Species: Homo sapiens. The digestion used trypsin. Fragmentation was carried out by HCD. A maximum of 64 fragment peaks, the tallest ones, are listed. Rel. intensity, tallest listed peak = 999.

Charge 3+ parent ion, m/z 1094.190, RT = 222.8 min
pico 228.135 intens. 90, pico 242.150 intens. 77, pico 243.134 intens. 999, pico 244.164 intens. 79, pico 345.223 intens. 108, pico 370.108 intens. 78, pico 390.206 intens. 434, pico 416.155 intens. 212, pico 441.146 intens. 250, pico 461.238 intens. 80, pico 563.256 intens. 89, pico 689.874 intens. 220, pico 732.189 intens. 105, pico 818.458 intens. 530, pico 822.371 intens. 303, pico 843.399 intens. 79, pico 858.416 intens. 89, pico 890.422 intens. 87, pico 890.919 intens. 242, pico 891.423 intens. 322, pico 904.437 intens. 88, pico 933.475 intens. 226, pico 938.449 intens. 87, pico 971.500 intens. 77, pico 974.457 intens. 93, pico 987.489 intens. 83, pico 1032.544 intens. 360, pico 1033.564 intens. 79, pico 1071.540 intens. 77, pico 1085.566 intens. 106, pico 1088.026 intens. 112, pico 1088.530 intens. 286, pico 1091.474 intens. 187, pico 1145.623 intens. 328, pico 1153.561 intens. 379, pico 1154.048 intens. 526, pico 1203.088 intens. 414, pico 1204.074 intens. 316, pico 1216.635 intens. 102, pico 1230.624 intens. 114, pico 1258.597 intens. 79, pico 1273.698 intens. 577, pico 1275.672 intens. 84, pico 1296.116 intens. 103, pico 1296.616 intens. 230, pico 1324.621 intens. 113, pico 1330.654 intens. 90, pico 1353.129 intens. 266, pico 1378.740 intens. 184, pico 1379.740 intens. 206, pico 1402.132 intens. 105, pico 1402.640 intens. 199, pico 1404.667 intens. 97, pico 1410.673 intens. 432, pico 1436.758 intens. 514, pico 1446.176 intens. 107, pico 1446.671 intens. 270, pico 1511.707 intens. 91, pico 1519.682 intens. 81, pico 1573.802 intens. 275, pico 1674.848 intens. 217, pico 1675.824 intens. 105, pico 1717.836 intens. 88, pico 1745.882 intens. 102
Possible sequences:
1. LEFAN[Deamidated]GGWVMNDEAATHYGAIVDQMTLGLR (0.70)
2. LEFANGGWVMNDEAATHYGAIVDQMTLGLR selected as M+1 (0.25)
A deamidated peptide is hard to tell from a heavier isotope of the unmodified one.
Organism: Homo sapiens
Neutral mass: 3279.548 Da
Ions assigned for the first candidate: 243.134 b2, 1273.698 y12, 818.458 y7, 1436.758 y13, 390.206 b3, 1410.673 y26²⁺, 1203.088 y22²⁺, 1153.561 y21²⁺, 1032.544 y9, 1145.623 y10, 1088.530 prec-NH3³⁺, 1573.802 y14, 1446.671 y27²⁺ M+1, 1353.129 y25²⁺, 1296.616 y23²⁺ M+1, 933.475 y8, 1674.848 y15, 416.155 N[Deamidated]GGW internal, 1402.640 y26-NH3²⁺ M+1, 1324.621 y24²⁺, 1088.026 y20²⁺, 345.223 y3, 1446.176 y27²⁺, 1402.132 y26-NH3²⁺, 1296.116 y23²⁺, 1745.882 y16, 1519.682 y28²⁺, 461.238 b4, 242.150 GAI internal